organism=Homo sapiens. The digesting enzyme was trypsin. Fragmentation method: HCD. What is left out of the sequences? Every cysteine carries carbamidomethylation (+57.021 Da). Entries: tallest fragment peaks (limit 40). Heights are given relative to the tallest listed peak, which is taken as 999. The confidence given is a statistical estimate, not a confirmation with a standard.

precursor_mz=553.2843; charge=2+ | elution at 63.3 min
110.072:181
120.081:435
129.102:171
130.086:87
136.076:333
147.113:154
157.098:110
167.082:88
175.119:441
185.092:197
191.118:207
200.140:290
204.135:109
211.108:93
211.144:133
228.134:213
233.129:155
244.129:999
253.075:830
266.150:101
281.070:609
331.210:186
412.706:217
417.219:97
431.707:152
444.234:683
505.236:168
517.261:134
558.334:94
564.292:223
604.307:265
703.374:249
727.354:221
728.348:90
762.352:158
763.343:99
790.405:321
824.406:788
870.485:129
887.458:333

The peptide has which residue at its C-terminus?
Arginine, i.e. R.

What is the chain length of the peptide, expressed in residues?
A total of 10 residues.

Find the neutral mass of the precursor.
1104.554 Da, where the mass equals 2 times (m/z − 1.00728).

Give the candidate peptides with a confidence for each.
FAPSVVQSDR
How sure: high, 99%

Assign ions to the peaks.
175.119: y1
505.236: y4
604.307: y5
703.374: y6
790.405: y7
887.458: y8
444.234: y8^2
191.118: a2
120.081: imm F

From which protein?
3'-5' exoribonuclease HELZ2 (HELZ2, Q9BYK8), residues 1692 to 1701.

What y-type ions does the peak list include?
y1, y4, y5, y6, y7 and y8.